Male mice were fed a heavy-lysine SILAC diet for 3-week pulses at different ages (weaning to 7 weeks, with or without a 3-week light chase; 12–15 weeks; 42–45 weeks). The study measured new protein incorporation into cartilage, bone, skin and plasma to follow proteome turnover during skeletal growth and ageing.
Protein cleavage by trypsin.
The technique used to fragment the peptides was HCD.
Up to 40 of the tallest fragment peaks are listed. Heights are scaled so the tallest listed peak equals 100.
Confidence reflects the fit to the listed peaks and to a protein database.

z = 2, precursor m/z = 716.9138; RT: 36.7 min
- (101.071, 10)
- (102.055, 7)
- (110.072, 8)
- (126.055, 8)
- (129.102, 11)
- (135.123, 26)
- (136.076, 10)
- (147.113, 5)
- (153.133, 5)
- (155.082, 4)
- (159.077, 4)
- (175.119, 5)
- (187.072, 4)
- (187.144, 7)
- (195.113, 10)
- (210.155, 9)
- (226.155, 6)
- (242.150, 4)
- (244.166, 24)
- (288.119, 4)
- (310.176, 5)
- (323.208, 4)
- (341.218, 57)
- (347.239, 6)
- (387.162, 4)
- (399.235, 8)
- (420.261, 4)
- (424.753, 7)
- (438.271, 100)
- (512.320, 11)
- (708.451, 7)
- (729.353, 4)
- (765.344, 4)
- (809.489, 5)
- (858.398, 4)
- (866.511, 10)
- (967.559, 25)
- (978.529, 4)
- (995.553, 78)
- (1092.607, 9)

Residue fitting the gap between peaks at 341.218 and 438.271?
The step is 97.053; proline (P) has residue mass 97.053 and matches it.

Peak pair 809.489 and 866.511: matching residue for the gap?
The observed gap, 57.022, agrees with the residue mass of glycine (G), 57.021.

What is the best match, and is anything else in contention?
RLEIPVTGEPPPK - very strong, 99%

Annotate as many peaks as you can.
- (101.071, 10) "unassigned"
- (102.055, 7) "Imm-E"
- (110.072, 8) "unassigned"
- (126.055, 8) "unassigned"
- (129.102, 11) "y1-H2O"
- (135.123, 26) "unassigned"
- (136.076, 10) "unassigned"
- (147.113, 5) "y1"
- (153.133, 5) "unassigned"
- (155.082, 4) "unassigned"
- (159.077, 4) "int TG"
- (175.119, 5) "unassigned"
- (187.072, 4) "int GE"
- (187.144, 7) "unassigned"
- (195.113, 10) "int PP"
- (210.155, 9) "unassigned"
- (226.155, 6) "y2-H2O"
- (242.150, 4) "unassigned"
- (244.166, 24) "y2"
- (288.119, 4) "int TGE"
- (310.176, 5) "unassigned"
- (323.208, 4) "y3-H2O"
- (341.218, 57) "y3"
- (347.239, 6) "unassigned"
- (387.162, 4) "unassigned"
- (399.235, 8) "b3"
- (420.261, 4) "y4-H2O"
- (424.753, 7) "b8-H2O++"
- (438.271, 100) "y4"
- (512.320, 11) "b4"
- (708.451, 7) "unassigned"
- (729.353, 4) "unassigned"
- (765.344, 4) "unassigned"
- (809.489, 5) "b7"
- (858.398, 4) "unassigned"
- (866.511, 10) "b8"
- (967.559, 25) "a9"
- (978.529, 4) "b9-NH3"
- (995.553, 78) "b9"
- (1092.607, 9) "b10"